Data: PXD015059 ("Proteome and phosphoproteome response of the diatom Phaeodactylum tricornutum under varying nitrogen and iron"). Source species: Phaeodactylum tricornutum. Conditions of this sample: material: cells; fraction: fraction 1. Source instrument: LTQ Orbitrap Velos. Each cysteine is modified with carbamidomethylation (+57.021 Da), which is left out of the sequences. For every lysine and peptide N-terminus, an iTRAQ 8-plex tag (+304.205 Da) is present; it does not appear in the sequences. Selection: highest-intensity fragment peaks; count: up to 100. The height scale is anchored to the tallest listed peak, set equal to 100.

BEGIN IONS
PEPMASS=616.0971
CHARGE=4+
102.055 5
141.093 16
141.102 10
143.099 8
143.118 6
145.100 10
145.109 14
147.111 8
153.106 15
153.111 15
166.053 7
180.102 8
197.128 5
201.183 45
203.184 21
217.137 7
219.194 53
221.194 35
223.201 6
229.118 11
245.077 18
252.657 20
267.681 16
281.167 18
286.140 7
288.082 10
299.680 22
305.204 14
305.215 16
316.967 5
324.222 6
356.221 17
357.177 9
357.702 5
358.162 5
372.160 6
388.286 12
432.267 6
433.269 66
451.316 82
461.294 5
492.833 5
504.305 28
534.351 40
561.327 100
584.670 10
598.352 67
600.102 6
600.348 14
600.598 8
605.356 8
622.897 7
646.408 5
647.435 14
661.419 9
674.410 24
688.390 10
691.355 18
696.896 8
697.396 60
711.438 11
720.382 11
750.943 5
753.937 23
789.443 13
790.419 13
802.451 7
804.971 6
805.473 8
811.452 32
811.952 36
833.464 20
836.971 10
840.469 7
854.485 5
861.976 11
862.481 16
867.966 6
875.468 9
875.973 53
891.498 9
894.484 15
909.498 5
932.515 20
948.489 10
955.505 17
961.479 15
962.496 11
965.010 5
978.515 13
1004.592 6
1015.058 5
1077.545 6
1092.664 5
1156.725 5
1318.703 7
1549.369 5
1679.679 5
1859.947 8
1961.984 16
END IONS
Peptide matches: {"QAGLDGDKLDELM(+15.99)K": "high"}
PTMs: oxidation on M13; Molecular formula: C85[13C]21H181N26[15N]3O34S; Calculated monoisotopic mass: 2460.3662 Da; Backbone bonds with an ion: 12 of 13; Precursor neutral mass: 2460.359 Da; Order not fixed by the main ion series: G6-D7
Ions assigned:
imm(E)	102.055
int(LD)	229.118
int(DE)	245.077
y2-CH4SO++	267.681
int(GLD)	286.140
int(DGD)	288.082
y2++	299.680
whole tag	305.215
y3-CH4SO++	324.222
y3++	356.221
int(AGLD)	357.177
int(LDE)	358.162
b1	433.269
y1	451.316
b2	504.305
y2-CH4SO	534.351
b3	561.327
y2	598.352
prec-CH4SO++++	600.102
prec-CH4SO++++ isotope	600.348
prec-CH4SO++++ 2nd isotope	600.598
int(GDK)	605.356
a4	646.408
y3-CH4SO	647.435
int(DKL)	661.419
b4	674.410
b8-H2O++	688.390
b8++	697.396
y3	711.438
int(DGDK)	720.382
y7++	750.943
b9++	753.937
b5	789.443
b10-H2O++	802.451
y9-CH4SO++	804.971
y9-CH4SO++ isotope	805.473
b10++	811.452
b10++ isotope	811.952
y9++	836.971
y4	840.469
y10-CH4SO++	862.481
b11++	875.973
y5-CH4SO	891.498
y10++	894.484
b12++	932.515
y5	955.505
b7	961.479
b7 isotope	962.496
y6-CH4SO	1004.592
y13++	1015.058